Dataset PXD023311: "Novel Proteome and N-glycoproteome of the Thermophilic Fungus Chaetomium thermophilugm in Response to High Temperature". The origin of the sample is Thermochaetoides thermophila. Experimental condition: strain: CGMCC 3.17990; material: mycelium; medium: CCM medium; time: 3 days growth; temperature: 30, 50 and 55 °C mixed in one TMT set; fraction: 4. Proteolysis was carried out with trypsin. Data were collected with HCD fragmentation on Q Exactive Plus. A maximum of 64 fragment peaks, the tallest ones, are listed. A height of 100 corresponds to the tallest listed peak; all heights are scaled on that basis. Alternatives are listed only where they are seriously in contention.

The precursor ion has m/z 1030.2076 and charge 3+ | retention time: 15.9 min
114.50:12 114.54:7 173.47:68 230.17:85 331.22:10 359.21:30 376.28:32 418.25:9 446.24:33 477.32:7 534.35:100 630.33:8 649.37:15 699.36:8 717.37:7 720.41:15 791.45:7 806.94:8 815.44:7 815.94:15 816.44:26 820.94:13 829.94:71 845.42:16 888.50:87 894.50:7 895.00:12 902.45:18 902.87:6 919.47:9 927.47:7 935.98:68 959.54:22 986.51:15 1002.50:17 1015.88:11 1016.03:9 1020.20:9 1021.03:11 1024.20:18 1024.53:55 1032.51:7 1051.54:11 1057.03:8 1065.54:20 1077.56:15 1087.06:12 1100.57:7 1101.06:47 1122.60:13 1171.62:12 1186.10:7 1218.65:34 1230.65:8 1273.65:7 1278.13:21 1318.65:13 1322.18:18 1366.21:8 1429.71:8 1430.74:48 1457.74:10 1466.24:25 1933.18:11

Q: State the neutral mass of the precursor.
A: 3087.601 Da, calculated as (m/z − 1.00728) × 3.

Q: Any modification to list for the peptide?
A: Yes. On the peptide: a TMT 6/10/11-plex tag on the N-terminus, a TMT 6/10/11-plex tag on K12, deamidation on N22 and a TMT 6/10/11-plex tag on K25.

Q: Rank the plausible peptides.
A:
* [TMT6plex]-ESPSSQGQPSSK[TMT6plex]PDTSAAPAAN[Deamidated]GTK[TMT6plex] (prob. 99%)

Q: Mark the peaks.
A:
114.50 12 unassigned
114.54 7 unassigned
173.47 68 unassigned
230.17 85 cleaved tag
331.22 10 a1
359.21 30 b1
376.28 32 y1
418.25 9 a2
446.24 33 b2
477.32 7 y2
534.35 100 y3
630.33 8 b4
649.37 15 y4
699.36 8 unassigned
717.37 7 b5
720.41 15 y5
791.45 7 y6
806.94 8 unassigned
815.44 7 unassigned
815.94 15 unassigned
816.44 26 unassigned
820.94 13 b12-H2O++
829.94 71 b12++
845.42 16 b6
888.50 87 y7
894.50 7 y14++
895.00 12 y14++ M+1
902.45 18 b7
902.87 6 unassigned
919.47 9 unassigned
927.47 7 b14-NH3++
935.98 68 b14++
959.54 22 y8
986.51 15 b15++
1002.50 17 unassigned
1015.88 11 unassigned
1016.03 9 unassigned
1020.20 9 unassigned
1021.03 11 b16-H2O++
1024.20 18 parent-H2O+++
1024.53 55 parent-NH3+++
1032.51 7 unassigned
1051.54 11 unassigned
1057.03 8 b17-NH3++
1065.54 20 b17++
1077.56 15 unassigned
1087.06 12 unassigned
1100.57 7 y10-NH3
1101.06 47 b18++
1122.60 13 y19++
1171.62 12 unassigned
1186.10 7 unassigned
1218.65 34 y11
1230.65 8 unassigned
1273.65 7 y22++
1278.13 21 b22++
1318.65 13 unassigned
1322.18 18 y23++
1366.21 8 unassigned
1429.71 8 unassigned
1430.74 48 y13
1457.74 10 unassigned
1466.24 25 unassigned
1933.18 11 unassigned

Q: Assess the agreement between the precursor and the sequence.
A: The computed m/z is 1030.2049; the error is therefore +2.6 ppm.

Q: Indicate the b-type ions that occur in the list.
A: b1, b2, b4, b5, b6, b7, b12, b14, b15, b17, b18 and b22.

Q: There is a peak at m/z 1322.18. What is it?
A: m/z 1322.18, ion y23++, the last 23 residues (PSSQGQPSSKPDTSAAPAANGTK), charge 2+.

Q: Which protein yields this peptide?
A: Uncharacterized protein (CTHT_0055160, G0SBX7, Chaetomium thermophilum), residues 122 to 146.